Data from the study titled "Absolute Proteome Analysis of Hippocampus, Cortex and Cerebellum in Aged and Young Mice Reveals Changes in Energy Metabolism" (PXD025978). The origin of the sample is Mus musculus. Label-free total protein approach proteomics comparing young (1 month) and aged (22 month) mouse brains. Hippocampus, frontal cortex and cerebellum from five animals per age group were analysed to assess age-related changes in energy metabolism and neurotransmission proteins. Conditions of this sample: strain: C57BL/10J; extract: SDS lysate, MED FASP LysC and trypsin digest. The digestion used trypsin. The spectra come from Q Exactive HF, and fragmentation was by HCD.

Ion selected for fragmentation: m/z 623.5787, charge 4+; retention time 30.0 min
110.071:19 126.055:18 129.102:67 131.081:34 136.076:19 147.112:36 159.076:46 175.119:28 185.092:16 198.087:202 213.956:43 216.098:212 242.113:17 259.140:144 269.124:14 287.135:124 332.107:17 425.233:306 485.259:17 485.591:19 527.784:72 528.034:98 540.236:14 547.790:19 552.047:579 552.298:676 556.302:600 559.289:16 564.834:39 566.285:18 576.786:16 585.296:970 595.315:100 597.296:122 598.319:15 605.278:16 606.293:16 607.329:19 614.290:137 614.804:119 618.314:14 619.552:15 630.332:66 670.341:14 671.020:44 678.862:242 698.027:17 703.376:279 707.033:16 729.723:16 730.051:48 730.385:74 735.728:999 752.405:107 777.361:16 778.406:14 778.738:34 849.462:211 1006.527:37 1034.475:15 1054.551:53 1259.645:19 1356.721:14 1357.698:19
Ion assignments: y1 +R at 175.119, y8 at 752.405, y9 +P at 849.462, y9^2 at 425.233, y14 at 1356.721, y20^3 at 671.020, y21^2 +P at 1054.551, y21^3 at 703.376, y22^3 +P at 735.728, y24^3 +GA at 778.406, b2 +AS at 159.076, b3 +G at 216.098, b4 +A at 287.135, b23^3 at 707.033, y2-17 at 259.140, b3-18 at 198.087, b4-18 at 269.124, a2 at 131.081, y24^3 iso1 at 778.738
Best candidate: ASGAPPGGQQRQGPPQKPPGPAGPTR (prob. 90%)
Calculated mass: 2490.2840 Da; Matched intensity: 39%; Bond coverage: 10 of 25; Protein: Synapsin-1 (Syn1, O88935); Protein positions: 577-602; Species: Mus musculus; Neutral mass: 2490.286 Da; Stretches of unproven order: A1-S2, G7-Q12, G13-K17, P19-G23, P24-T25